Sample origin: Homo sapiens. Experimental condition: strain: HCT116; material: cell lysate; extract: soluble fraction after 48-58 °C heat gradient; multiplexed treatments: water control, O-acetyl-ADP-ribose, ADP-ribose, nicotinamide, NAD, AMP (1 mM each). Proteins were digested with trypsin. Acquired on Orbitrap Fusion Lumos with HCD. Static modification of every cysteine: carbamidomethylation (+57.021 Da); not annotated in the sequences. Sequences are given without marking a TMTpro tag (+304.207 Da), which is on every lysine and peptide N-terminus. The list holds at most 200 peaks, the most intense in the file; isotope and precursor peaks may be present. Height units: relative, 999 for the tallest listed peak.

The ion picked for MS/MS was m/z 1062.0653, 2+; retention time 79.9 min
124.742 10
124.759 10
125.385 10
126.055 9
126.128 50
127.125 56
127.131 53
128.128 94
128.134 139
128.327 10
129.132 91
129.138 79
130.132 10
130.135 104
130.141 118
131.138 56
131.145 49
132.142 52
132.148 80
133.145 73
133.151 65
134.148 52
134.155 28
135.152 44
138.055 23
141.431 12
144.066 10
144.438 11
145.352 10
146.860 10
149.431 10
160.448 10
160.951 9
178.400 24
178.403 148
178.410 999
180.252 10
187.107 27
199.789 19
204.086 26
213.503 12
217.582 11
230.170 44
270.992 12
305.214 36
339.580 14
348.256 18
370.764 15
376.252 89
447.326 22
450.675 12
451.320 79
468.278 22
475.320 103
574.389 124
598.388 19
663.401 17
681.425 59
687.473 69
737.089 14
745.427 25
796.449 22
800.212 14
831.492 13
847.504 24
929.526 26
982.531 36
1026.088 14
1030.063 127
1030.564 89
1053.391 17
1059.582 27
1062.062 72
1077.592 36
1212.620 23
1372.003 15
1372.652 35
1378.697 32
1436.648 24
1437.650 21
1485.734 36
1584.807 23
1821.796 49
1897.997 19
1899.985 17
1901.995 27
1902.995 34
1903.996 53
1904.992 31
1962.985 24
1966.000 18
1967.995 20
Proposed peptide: AVVICTEWDM[Oxidation]FK
ID confidence: 0.99
Runners-up: nothing close
Formula: C84[13C]14H153N17[15N]4O26S2 | Theoretical neutral mass: 2122.1088 Da | Share of listed intensity explained: 57% | Cleavages seen: 9 of 11 | Protein match: UDP-glucose 6-dehydrogenase (UGDH, O60701) | Residues: 410-421 | Taxon: Homo sapiens
Fragment matches: 126.128 (reporter ion) | 127.125 (reporter ion) | 127.131 (reporter ion) | 128.128 (reporter ion) | 128.134 (reporter ion) | 129.132 (reporter ion) | 129.138 (reporter ion) | 130.132 (reporter ion) | 130.135 (reporter ion) | 130.141 (reporter ion) | 131.138 (reporter ion) | 131.145 (reporter ion) | 132.142 (reporter ion) | 132.148 (reporter ion) | 133.145 (reporter ion) | 133.151 (reporter ion) | 134.148 (reporter ion) | 134.155 (reporter ion) | 135.152 (reporter ion) | 305.214 (tag ion) | 348.256 (a1) | 376.252 (b1) | 447.326 (a2) | 451.320 (y1) | 475.320 (b2) | 574.389 (b3) | 598.388 (y2) | 681.425 (y3-CH4SO) | 687.473 (b4) | 745.427 (y3) | 796.449 (y4-CH4SO) | 847.504 (b5) | 982.531 (y5-CH4SO) | 1030.063 (parent-CH4SO(2+)) | 1030.564 (parent-CH4SO(2+)+i) | 1059.582 (b7-H2O) | 1062.062 (parent(2+)) | 1077.592 (b7) | 1212.620 (y7-CH4SO) | 1372.652 (y8-CH4SO) | 1378.697 (b9) | 1436.648 (y8) | 1437.650 (y8+i) | 1485.734 (y9-CH4SO) | 1584.807 (y10-CH4SO)